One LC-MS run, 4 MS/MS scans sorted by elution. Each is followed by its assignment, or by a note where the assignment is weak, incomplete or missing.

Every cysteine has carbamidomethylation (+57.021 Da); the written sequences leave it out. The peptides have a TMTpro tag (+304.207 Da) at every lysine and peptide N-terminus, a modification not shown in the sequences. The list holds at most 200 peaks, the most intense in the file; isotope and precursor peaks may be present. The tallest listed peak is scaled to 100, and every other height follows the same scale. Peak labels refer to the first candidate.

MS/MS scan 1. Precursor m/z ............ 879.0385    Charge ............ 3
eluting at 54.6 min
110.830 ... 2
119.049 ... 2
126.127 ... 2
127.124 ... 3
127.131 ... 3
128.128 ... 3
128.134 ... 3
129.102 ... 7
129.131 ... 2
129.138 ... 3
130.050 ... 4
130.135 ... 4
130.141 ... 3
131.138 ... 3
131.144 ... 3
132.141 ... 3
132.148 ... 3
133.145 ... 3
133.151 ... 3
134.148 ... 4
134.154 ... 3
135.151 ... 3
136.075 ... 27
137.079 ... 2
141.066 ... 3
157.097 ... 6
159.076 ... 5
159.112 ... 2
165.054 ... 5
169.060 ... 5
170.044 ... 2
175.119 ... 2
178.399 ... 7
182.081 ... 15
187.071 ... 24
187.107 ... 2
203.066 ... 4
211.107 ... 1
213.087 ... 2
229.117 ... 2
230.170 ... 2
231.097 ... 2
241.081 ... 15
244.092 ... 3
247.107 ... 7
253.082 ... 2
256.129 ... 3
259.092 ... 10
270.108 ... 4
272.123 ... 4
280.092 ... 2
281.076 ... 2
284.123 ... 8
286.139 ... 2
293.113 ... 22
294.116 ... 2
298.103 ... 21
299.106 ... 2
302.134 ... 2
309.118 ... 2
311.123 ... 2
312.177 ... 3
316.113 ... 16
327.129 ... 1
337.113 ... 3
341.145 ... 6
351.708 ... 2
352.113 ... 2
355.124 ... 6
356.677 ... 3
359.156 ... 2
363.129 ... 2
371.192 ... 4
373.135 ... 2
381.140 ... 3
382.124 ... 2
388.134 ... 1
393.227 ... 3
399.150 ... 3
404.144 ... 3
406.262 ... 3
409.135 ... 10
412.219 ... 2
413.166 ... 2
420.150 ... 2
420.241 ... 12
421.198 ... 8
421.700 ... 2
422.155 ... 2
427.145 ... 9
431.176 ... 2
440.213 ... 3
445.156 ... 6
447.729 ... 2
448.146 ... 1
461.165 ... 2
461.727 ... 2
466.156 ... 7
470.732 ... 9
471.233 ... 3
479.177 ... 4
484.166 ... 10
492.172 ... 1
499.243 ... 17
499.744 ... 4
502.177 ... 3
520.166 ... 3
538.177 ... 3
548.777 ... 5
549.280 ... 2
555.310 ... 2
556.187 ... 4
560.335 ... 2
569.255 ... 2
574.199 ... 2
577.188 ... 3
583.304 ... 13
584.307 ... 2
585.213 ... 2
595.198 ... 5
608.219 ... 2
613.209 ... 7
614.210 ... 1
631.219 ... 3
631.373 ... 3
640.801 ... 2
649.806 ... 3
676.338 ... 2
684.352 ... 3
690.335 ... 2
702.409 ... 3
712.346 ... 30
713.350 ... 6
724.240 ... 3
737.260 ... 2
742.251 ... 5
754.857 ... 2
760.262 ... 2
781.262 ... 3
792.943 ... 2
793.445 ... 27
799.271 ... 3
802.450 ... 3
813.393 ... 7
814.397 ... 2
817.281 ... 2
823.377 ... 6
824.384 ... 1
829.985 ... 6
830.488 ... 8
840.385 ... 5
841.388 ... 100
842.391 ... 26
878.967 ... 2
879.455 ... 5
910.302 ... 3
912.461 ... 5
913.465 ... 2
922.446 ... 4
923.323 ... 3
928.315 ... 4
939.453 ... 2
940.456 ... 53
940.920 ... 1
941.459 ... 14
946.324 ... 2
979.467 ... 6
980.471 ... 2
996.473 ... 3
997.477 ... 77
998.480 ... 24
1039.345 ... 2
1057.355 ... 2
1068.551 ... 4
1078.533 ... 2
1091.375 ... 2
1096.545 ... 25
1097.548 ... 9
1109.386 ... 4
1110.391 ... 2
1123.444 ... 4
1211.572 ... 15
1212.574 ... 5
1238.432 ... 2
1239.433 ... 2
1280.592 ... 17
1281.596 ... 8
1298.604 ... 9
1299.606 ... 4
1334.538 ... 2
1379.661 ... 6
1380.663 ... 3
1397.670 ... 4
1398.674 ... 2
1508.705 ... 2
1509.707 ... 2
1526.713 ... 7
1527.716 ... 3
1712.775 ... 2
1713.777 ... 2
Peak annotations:
ion	m/z
y1 +Y	182.081
y2 +E	311.123
y3 +E[-18.0106]	422.155
y4 +G	479.177
y5 +E	608.219
y6 +E	737.260
y8 +GE	923.323
y10 +GE	1109.386
y11 +E	1238.432
b1 +D	420.241
b2 +Y	583.304
b3 +E	712.346
b4 +E	841.388
b5 +V	940.456
b6 +G	997.477
b7 +V	1096.545
b8 +D	1211.572
b9 +S	1298.604
b10 +V	1397.670
b11 +E	1526.713
b13 +GE	1712.775
y2-H2O	293.113
y3-H2O	404.144
y4-H2O	461.165
y10-H2O	1091.375
b4-H2O	823.377
b5-H2O	922.446
b6-H2O	979.467
b7-H2O	1078.533
b9-H2O	1280.592
b10-H2O	1379.661
b11-H2O	1508.705
a2	555.310
a3	684.352
a4	813.393
a5	912.461
a7	1068.551
VG-CO internal	129.102
GE[-18.0106]-CO internal	141.066
VG internal	157.097
EG-CO internal	159.076
SV-CO internal	159.112
GE[-18.0106] internal	169.060
EG internal	187.071
SV internal	187.107
DS internal	203.066
EV-H2O internal	211.107
E[-18.0106]E-CO internal	213.087
EV internal	229.117
EE-CO internal	231.097
E[-18.0106]E internal	241.081
GEG internal	244.092
EE internal	259.092
GVD internal	272.123
EGE[-18.0106]-H2O internal	280.092
VDS-H2O internal	284.123
EVG internal	286.139
EGE[-18.0106] internal	298.103
VDS internal	302.134
EGE internal	316.113
GVDS internal	359.156
VGVD internal	371.192
EGEG internal	373.135
EEE internal	388.134
EEGE[-18.0106] internal	427.145
DSVE internal	431.176
EGEE internal	445.156
immonium Y	136.075
reporter ion	126.127
reporter ion	127.124
reporter ion	127.131
reporter ion	128.128
reporter ion	128.134
reporter ion	129.131
reporter ion	129.138
reporter ion	130.135
reporter ion	130.141
reporter ion	131.138
reporter ion	131.144
reporter ion	132.141
reporter ion	132.148
reporter ion	133.145
reporter ion	133.151
reporter ion	134.148
reporter ion	134.154
reporter ion	135.151
immonium Y isotope	137.079
y2-H2O isotope	294.116
EGE[-18.0106] internal isotope	299.106
b2 isotope	584.307
b3 isotope	713.350
a4 isotope	814.397
b4-H2O isotope	824.384
b4 isotope	842.391
a5 isotope	913.465
b5 isotope	941.459
b6-H2O isotope	980.471
b6 isotope	998.480
b7 isotope	1097.548
y10 isotope	1110.391
b8 isotope	1212.574
y11 isotope	1239.433
b9-H2O isotope	1281.596
b9 isotope	1299.606
b10-H2O isotope	1380.663
b10 isotope	1398.674
b11-H2O isotope	1509.707
b11 isotope	1527.716
b13 isotope	1713.777
Plausible peptides:
- DYEEVGVDSVEGEGEEEGE[-18.0106]EY | 65%
- DYEEVGVDSVEGEGEEEGEE[-18.0106]Y | 15%
These differ only in where the modification sits.

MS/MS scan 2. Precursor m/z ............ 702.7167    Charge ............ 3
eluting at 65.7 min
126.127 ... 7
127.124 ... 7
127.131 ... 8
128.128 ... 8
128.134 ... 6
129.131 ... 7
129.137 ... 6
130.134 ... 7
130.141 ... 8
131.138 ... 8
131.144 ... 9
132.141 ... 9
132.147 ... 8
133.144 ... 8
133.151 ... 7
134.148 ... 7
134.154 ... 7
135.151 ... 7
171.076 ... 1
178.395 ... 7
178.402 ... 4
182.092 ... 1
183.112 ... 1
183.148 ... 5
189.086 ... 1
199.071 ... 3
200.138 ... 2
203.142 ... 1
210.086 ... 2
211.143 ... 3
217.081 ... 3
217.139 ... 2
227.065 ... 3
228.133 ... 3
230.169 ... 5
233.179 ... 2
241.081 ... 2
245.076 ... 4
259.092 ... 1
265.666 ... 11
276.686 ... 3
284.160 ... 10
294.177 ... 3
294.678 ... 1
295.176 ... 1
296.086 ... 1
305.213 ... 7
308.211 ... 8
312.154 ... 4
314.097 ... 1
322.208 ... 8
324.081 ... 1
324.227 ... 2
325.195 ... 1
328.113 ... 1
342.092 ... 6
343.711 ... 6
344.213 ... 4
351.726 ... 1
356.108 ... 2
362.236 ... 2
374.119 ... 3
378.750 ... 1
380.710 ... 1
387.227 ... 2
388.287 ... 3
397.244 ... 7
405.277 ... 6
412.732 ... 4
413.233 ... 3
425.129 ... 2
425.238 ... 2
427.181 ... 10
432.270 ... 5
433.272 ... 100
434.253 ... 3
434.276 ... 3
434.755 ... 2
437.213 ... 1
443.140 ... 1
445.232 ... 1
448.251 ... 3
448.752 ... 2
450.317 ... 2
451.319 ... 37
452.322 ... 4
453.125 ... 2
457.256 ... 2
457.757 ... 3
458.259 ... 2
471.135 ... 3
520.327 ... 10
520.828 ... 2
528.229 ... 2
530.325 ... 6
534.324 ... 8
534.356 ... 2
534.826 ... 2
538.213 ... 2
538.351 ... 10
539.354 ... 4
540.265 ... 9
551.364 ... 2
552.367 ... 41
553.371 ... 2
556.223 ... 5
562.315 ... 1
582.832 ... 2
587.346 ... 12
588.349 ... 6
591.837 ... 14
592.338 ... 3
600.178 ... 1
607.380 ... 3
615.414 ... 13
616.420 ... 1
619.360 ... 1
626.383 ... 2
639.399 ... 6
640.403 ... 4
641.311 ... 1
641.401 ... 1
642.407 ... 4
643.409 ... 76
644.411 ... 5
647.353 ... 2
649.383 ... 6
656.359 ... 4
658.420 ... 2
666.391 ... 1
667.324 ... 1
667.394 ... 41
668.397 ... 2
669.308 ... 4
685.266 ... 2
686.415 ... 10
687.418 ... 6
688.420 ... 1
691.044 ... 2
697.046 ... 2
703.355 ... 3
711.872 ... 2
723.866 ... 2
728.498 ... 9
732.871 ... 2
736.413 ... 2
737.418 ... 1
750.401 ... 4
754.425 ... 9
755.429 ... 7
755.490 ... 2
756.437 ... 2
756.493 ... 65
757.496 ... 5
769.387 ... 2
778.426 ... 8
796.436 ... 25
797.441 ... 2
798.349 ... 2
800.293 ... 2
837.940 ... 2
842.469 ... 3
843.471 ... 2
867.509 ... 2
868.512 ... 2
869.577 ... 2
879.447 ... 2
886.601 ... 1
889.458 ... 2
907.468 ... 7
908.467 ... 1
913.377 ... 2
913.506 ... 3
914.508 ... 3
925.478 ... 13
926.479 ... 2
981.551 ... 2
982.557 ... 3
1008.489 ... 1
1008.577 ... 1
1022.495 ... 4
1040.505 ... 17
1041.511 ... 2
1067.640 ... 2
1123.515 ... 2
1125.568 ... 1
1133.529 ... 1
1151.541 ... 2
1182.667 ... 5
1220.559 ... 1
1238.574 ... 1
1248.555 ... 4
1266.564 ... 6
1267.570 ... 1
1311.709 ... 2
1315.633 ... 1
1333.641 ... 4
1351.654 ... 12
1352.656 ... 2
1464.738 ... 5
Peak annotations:
ion	m/z
y1 +K	451.319
y2 +S	538.351
y3 +T	639.399
y4 +D	754.425
y5 +L	867.509
y6 +N	981.551
b1 +G	362.236
b3 +PQ	587.346
b4 +V	686.415
y4-H2O	736.413
y9-NH3	1315.633
b6-H3PO4	842.469
b7-H3PO4	913.506
a4	658.420
intact tag	305.213
reporter ion	126.127
reporter ion	127.124
reporter ion	127.131
reporter ion	128.128
reporter ion	128.134
reporter ion	129.131
reporter ion	129.137
reporter ion	130.134
reporter ion	130.141
reporter ion	131.138
reporter ion	131.144
reporter ion	132.141
reporter ion	132.147
reporter ion	133.144
reporter ion	133.151
reporter ion	134.148
reporter ion	134.154
reporter ion	135.151
y1 isotope	452.322
y2 isotope	539.354
b3 isotope	588.349
y3 isotope	640.403
y3 2nd isotope	641.401
b4 isotope	687.418
b4 2nd isotope	688.420
y4-H2O isotope	737.418
y4 isotope	755.429
y4 2nd isotope	756.437
b6-H3PO4 isotope	843.471
y5 isotope	868.512
b7-H3PO4 isotope	914.508
y6 isotope	982.557
Plausible peptides:
- GPQVSS[+79.9663]ALNLDTSK at M+1 | 75%
- GPQVS[+79.9663]SALNLDTSK at M+1 | 15%
These differ only in where the modification sits.

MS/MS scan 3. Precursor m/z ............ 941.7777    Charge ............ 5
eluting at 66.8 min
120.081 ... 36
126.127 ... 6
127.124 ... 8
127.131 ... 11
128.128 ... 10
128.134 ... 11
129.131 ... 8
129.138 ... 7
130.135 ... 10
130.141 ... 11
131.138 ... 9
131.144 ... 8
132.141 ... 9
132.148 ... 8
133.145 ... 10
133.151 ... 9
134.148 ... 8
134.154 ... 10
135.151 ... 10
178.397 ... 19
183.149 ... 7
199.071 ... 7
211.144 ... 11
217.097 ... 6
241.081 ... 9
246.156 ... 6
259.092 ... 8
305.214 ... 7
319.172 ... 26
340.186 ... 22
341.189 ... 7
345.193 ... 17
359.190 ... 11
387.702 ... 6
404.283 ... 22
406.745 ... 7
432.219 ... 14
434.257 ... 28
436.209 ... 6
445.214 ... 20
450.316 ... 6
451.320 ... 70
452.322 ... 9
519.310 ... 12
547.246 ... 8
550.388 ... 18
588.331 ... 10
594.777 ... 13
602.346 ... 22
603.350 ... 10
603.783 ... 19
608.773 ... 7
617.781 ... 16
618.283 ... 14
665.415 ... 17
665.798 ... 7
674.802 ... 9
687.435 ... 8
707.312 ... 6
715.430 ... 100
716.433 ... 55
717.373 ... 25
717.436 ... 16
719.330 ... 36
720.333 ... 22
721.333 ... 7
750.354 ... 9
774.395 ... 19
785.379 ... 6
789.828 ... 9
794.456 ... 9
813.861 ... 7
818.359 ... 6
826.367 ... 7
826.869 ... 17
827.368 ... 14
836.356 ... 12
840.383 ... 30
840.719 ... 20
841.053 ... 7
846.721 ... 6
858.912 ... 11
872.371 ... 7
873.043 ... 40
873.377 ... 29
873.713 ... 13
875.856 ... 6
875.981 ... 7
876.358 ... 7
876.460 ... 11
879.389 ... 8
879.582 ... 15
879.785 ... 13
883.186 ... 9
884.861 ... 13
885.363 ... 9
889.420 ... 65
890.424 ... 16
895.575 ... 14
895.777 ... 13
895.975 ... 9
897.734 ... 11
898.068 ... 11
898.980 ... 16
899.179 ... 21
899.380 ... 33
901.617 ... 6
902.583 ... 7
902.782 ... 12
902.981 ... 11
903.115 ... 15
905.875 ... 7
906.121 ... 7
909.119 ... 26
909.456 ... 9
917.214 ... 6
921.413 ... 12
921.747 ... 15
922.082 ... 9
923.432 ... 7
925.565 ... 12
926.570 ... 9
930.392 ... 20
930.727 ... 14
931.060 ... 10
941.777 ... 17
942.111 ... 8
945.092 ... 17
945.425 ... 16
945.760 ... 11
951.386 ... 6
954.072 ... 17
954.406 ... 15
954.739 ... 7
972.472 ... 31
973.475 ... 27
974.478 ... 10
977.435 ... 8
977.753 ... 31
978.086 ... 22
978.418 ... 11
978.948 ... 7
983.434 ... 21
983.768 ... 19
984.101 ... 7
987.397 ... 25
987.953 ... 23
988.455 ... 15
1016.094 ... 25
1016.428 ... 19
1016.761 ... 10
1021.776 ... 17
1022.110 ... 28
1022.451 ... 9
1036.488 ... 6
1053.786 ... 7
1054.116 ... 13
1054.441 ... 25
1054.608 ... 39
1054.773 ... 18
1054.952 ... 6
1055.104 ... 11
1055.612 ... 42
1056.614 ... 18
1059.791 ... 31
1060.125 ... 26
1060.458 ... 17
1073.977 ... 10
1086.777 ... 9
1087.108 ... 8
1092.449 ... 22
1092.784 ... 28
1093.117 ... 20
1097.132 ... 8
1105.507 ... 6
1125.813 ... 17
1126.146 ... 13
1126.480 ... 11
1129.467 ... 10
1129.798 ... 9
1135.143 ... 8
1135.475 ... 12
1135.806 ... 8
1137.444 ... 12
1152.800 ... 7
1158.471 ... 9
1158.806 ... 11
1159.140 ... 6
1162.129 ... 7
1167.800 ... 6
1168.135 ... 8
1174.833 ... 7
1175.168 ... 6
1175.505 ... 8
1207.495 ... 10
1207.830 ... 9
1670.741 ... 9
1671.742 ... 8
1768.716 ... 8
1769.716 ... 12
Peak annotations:
ion	m/z
y3 +SGR	319.172
y6 +LCD	707.312
y7 +E	836.356
y8 +D	951.386
y10 +GE	1137.444
y11 2+ +K	785.379
y12 2+ +F	858.912
y13 2+ +E	923.432
y14 2+ +E	987.953
y16 2+ +GD	1073.977
y19 3+ +FRS[+79.9663]	873.043
y21 3+ +GD	930.392
y22 3+ +A	954.072
y23 3+ +A	977.753
y24 3+ +D	1016.094
y26 3+ +ND	1092.449
b1 +V	404.283
b2 +D	519.310
b5 +S[+79.9663]EG	872.371
b6 +D	987.397
y14-H2O 2+	978.948
b3-H3PO4	588.331
b4-H3PO4	717.373
b5-H3PO4	774.395
b6-H3PO4	889.420
b7-H3PO4	1036.488
precursor 5+	941.777
immonium F	120.081
intact tag	305.214
reporter ion	126.127
reporter ion	127.124
reporter ion	127.131
reporter ion	128.128
reporter ion	128.134
reporter ion	129.131
reporter ion	129.138
reporter ion	130.135
reporter ion	130.141
reporter ion	131.138
reporter ion	131.144
reporter ion	132.141
reporter ion	132.148
reporter ion	133.145
reporter ion	133.151
reporter ion	134.148
reporter ion	134.154
reporter ion	135.151
y19 3+ isotope	873.377
y19 3+ 2nd isotope	873.713
b6-H3PO4 isotope	890.424
y21 3+ isotope	930.727
y21 3+ 2nd isotope	931.060
y22 3+ isotope	954.406
y22 3+ 2nd isotope	954.739
y23 3+ isotope	978.086
y23 3+ 2nd isotope	978.418
y14 2+ isotope	988.455
y24 3+ isotope	1016.428
y24 3+ 2nd isotope	1016.761
y26 3+ isotope	1092.784
y26 3+ 2nd isotope	1093.117
Plausible peptides:
- VDS[+79.9663]EGDFS[+79.9663]ENDDAAGDFRS[+79.9663]GDEEFKGEDELCDSGR | 98%

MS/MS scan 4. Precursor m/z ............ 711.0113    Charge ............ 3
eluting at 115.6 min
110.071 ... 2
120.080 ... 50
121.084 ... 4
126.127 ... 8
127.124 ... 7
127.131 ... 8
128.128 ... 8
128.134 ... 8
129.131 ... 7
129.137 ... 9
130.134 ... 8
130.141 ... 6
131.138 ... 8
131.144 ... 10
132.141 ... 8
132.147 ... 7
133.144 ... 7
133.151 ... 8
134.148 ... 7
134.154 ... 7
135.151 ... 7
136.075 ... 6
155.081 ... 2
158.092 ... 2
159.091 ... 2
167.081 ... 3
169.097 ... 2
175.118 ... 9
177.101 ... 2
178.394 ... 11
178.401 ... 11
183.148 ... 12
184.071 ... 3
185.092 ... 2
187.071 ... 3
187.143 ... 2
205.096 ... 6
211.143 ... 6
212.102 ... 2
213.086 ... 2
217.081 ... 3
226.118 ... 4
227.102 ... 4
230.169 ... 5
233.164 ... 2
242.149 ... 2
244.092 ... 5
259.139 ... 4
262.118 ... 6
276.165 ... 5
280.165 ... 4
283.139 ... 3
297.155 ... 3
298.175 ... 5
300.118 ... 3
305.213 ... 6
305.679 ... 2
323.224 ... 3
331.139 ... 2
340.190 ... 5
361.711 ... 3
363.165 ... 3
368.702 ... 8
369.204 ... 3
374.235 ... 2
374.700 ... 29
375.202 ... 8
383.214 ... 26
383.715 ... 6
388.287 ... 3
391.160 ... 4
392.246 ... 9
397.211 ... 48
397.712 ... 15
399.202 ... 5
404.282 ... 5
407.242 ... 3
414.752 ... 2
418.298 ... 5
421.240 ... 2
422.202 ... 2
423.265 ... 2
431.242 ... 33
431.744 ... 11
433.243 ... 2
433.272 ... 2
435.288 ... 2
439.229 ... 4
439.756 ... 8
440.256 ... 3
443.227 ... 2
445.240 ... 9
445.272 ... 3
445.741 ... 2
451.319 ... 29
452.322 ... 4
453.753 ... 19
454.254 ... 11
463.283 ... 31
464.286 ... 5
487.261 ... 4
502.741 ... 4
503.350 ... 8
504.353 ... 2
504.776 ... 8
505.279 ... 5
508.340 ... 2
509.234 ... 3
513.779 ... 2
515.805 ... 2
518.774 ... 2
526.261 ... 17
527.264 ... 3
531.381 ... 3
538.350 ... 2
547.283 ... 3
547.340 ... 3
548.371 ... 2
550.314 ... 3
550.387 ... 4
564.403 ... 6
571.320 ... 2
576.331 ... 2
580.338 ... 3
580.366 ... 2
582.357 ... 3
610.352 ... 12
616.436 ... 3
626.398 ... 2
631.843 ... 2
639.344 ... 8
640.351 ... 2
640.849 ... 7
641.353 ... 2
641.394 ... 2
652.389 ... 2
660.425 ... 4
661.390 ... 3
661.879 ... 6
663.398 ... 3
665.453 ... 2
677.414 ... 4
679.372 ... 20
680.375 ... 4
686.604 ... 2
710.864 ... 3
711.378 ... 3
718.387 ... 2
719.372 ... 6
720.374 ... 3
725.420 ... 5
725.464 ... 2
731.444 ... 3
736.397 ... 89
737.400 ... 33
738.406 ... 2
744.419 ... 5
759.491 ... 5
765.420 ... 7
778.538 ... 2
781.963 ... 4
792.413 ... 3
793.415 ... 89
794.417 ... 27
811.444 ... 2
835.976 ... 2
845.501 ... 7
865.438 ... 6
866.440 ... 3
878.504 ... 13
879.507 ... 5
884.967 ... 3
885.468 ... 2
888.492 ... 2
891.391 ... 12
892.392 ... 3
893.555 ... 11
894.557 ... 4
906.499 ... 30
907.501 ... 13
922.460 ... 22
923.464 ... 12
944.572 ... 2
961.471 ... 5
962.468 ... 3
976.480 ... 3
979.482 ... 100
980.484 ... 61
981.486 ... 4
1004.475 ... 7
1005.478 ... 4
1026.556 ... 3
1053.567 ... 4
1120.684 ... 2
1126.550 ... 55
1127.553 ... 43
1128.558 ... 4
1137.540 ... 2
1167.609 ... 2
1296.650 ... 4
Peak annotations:
ion	m/z
y1 +R	175.118
y2 +T	276.165
y3 +Y	439.229
y4 +S	526.261
y5 +L	639.344
y6 +P	736.397
y6 2+	368.702
y7 +E	865.438
y8 +G	922.460
y9 +G	979.482
y10 +F	1126.550
b1 +S	392.246
b2 +A	463.283
b3 +F	610.352
b5 +S[+79.9663]N	891.391
b6 +L	1004.475
y1-NH3	158.092
y2-NH3	259.139
y3-NH3	422.202
y4-NH3	509.234
y6-H2O	718.387
y6-NH3	719.372
y9-H2O	961.471
b2-H2O	445.272
b4-H3PO4	679.372
b5-H3PO4	793.415
b6-H3PO4	906.499
b7-H3PO4	1053.567
b9-H3PO4	1167.609
b10-H3PO4	1296.650
a2	435.288
a3	582.357
a6	976.480
FG-CO internal	177.101
PL-CO internal	183.148
GE internal	187.071
FG internal	205.096
PL internal	211.143
EP internal	227.102
GGE internal	244.092
FGG internal	262.118
PLS-H2O internal	280.165
PLS internal	298.175
NLF internal	375.202
FGGE internal	391.160
immonium F	120.080
immonium Y	136.075
intact tag	305.213
reporter ion	126.127
reporter ion	127.124
reporter ion	127.131
reporter ion	128.128
reporter ion	128.134
reporter ion	129.131
reporter ion	129.137
reporter ion	130.134
reporter ion	130.141
reporter ion	131.138
reporter ion	131.144
reporter ion	132.141
reporter ion	132.147
reporter ion	133.144
reporter ion	133.151
reporter ion	134.148
reporter ion	134.154
reporter ion	135.151
immonium F isotope	121.084
y6 2+ isotope	369.204
b2 isotope	464.286
y4 isotope	527.264
y5 isotope	640.351
b4-H3PO4 isotope	680.375
y6-NH3 isotope	720.374
y6 isotope	737.400
y6 2nd isotope	738.406
b5-H3PO4 isotope	794.417
y7 isotope	866.440
b5 isotope	892.392
b6-H3PO4 isotope	907.501
y8 isotope	923.464
y9-H2O isotope	962.468
y9 isotope	980.484
y9 2nd isotope	981.486
b6 isotope	1005.478
y10 isotope	1127.553
y10 2nd isotope	1128.558
Plausible peptides:
- SAFS[+79.9663]NLFGGEPLSYTR at M+1 | 99%

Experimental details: The sample was prepared from Homo sapiens. Sample details: extract: phosphopeptide enrichment (Fe-NTA). Protease: trypsin. The instrument was Orbitrap Fusion Lumos, and the fragmentation method was HCD.